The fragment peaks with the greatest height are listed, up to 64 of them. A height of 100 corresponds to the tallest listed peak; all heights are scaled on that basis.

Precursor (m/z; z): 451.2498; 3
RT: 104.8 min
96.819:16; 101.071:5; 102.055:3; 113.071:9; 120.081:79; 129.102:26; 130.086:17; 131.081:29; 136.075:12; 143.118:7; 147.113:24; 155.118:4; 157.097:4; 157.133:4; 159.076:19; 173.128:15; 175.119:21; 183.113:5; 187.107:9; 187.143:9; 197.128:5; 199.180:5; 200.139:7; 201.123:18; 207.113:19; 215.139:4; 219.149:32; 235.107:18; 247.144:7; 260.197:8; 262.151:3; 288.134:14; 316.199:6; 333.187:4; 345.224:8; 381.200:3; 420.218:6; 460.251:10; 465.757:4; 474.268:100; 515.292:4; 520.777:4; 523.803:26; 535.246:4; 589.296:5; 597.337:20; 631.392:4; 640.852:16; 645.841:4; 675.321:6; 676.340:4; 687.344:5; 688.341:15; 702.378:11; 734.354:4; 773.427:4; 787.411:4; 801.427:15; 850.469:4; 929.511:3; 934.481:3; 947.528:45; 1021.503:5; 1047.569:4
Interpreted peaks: 147.113 [y1 +K]; 260.197 [y2 +L]; 850.469 [y7]; 947.528 [y8 +P]; 474.268 [y8^2]; 523.803 [y9^2 +V]; 597.337 [y10^2 +F]; 640.852 [y11^2 +S]; 159.076 [b2 +AS]; 1021.503 [b9]; 129.102 [y1-H2O]; 130.086 [y1-NH3]; 929.511 [y8-H2O]; 465.757 [y8-NH3^2]; 515.292 [y9-NH3^2]; 288.134 [b3-H2O]; 131.081 [a2]; 197.128 [int(VP)]; 207.113 [int(SF-CO)]; 219.149 [int(FV-CO)]; 235.107 [int(SF)]; 247.144 [int(FV)]; 688.341 [int(PYREAA)]; 102.055 [immonium E]; 120.081 [immonium F]; 136.075 [immonium Y]
What it could be: {"ASFVPYREAALK": 0.99}
Formula: C63H98N16O17
Precursor error: -1.5 ppm
Precursor neutral mass: 1350.728 Da

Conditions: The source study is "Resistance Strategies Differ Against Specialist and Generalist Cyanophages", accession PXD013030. Sample details: organism: Synechococcus; treatment: cyanophage infection. Enzymatic digestion was performed using trypsin. These are HCD spectra acquired on Q Exactive.